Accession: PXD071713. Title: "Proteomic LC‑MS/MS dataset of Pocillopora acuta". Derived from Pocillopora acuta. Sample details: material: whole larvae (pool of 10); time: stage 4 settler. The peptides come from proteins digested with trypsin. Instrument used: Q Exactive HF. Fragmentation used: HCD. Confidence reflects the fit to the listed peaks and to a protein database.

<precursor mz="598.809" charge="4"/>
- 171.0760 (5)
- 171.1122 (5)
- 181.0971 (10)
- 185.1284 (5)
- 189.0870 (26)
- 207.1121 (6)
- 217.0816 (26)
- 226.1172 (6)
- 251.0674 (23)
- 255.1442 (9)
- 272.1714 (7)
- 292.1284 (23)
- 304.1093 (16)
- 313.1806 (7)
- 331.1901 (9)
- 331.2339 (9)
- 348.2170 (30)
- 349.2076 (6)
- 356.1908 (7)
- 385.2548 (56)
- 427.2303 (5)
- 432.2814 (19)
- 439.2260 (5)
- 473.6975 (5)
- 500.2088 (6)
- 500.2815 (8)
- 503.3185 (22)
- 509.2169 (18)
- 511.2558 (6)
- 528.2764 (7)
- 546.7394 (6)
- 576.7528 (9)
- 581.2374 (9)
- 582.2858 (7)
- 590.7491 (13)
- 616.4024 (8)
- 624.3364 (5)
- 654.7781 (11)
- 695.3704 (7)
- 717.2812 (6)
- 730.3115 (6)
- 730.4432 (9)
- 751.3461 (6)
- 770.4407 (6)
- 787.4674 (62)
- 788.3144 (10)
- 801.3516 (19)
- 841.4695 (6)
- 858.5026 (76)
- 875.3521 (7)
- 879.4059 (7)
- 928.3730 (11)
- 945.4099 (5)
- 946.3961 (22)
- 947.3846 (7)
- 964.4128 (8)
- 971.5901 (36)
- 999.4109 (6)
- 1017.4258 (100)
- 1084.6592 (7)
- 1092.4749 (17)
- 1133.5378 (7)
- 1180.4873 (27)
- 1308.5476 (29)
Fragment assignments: {"331.2339": "y3 +AIK", "432.2814": "y4 +T", "503.3185": "y5 +A", "616.4024": "y6 +L", "730.4432": "y7 +N", "787.4674": "y8 +G", "858.5026": "y9 +A", "971.5901": "y10 +L", "217.0816": "b2 +SE", "717.2812": "b6", "788.3144": "b7 +A", "875.3521": "b8 +S", "946.3961": "b9 +A", "473.6975": "b9 2+", "1017.4258": "b10 +A", "509.2169": "b10 2+", "1180.4873": "b11 +Y", "590.7491": "b11 2+", "1308.5476": "b12 +Q", "654.7781": "b12 2+", "770.4407": "y8-NH3", "841.4695": "y9-NH3", "928.3730": "b9-H2O", "999.4109": "b10-H2O", "500.2088": "b10-H2O 2+", "189.0870": "a2", "185.1284": "int LA", "292.1284": "int YQ", "356.1908": "int LAGN"}
Match: SEFTDHASAAYQILAGNLATAIK
Reliability: very strong, 99%
Calculated monoisotopic mass: 2391.2070 Da
Explained intensity: 63%
Bonds covered: 16 of 22